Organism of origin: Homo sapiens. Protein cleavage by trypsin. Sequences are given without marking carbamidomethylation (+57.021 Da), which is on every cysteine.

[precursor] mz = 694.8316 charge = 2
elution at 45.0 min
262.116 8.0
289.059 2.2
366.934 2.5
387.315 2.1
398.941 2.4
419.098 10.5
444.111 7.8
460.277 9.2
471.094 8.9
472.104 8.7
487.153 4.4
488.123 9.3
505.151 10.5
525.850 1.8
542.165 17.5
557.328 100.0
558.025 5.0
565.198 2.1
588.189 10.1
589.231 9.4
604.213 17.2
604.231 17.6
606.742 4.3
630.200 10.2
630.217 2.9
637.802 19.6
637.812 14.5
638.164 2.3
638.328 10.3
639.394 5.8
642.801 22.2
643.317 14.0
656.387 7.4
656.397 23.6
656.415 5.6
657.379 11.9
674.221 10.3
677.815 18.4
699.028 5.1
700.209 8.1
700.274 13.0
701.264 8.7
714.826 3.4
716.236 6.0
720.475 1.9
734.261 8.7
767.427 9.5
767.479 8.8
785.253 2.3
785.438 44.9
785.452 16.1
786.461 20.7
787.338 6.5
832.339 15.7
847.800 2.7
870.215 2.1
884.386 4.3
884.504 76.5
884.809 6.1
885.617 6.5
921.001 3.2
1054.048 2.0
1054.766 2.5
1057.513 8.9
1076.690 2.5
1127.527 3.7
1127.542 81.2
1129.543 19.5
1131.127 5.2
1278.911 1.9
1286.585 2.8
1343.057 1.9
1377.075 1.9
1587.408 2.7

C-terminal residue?
That is lysine (K).

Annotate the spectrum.
ion	m/z
y4	460.277
y5	557.328
y6	656.397
y7	785.438
y8	884.504
y9	1127.542
y10 2+	637.802
b2	262.116
b3	505.151
b4	604.213
b6	832.339
y7-H2O	767.427
b3-NH3	488.123
b5-NH3	716.236

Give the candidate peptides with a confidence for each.
1) NFY[+79.9663]VEVPELAK: 99%

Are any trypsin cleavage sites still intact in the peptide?
None.

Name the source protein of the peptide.
Probable ATP-dependent RNA helicase DDX46 (DDX46, Q7L014), residues 334 to 344.

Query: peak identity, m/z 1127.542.
The signal at m/z 1127.542 corresponds to y9, namely the last 9 residues (YVEVPELAK), charge 1+.